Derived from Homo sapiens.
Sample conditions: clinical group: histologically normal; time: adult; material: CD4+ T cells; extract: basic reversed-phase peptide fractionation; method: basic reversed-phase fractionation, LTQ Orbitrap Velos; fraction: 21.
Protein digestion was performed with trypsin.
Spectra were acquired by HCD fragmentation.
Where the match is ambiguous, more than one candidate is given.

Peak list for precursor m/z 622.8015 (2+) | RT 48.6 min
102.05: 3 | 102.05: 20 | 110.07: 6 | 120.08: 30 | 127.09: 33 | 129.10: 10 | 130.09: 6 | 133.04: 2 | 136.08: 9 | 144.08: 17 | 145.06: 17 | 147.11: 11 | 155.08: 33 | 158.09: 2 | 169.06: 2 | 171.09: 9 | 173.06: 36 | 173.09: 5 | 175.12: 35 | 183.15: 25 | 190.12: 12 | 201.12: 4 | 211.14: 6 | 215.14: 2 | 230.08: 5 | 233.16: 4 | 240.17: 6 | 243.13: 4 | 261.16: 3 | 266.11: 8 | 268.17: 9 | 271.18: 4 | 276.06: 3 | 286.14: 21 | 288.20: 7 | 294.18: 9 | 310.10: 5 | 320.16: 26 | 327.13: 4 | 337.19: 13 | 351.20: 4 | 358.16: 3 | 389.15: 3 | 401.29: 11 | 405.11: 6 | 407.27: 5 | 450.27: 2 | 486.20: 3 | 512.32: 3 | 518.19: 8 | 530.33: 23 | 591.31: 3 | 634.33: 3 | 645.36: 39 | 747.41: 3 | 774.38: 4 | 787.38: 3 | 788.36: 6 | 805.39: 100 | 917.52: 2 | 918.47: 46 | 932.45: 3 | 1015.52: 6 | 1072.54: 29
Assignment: (+43.01)-EGPLC(+57.02)DELIR
Certainty: 99%
Mods: carbamylation on the N-terminus and carbamidomethylation on C5
Molecular formula: C51H85N15O19S
Calculated monoisotopic mass: 1243.5867 Da
Intensity explained: 68%
Cleavages seen: 9 of 9
Source protein: 116 kDa U5 small nuclear ribonucleoprotein component (EFTUD2, Q15029)
Residues: 776-785
Species: Homo sapiens
Neutral mass: 1243.588 Da
Explained peaks: immonium E at 102.05; internal-GP-CO at 127.09; immonium C(cam) at 133.04; a1 at 145.06; internal-GP at 155.08; y1-NH3 at 158.09; b1 at 173.06; y1 at 175.12; internal-PL-CO at 183.15; internal-PL at 211.14; internal-EL-CO at 215.14; b2 at 230.08; internal-EL at 243.13; internal-GPL at 268.17; y2-NH3 at 271.18; internal-C(+57.02)D at 276.06; y2 at 288.20; b3 at 327.13; internal-DEL at 358.16; internal-LC(+57.02)D at 389.15; y3 at 401.29; internal-C(+57.02)DE at 405.11; internal-PLC(+57.02)D at 486.20; y4-H2O at 512.32; internal-LC(+57.02)DE at 518.19; y4 at 530.33; y5 at 645.36; y6-H2O at 787.38; y6-NH3 at 788.36; y6 at 805.39; y7 at 918.47; y8 at 1015.52; y9 at 1072.54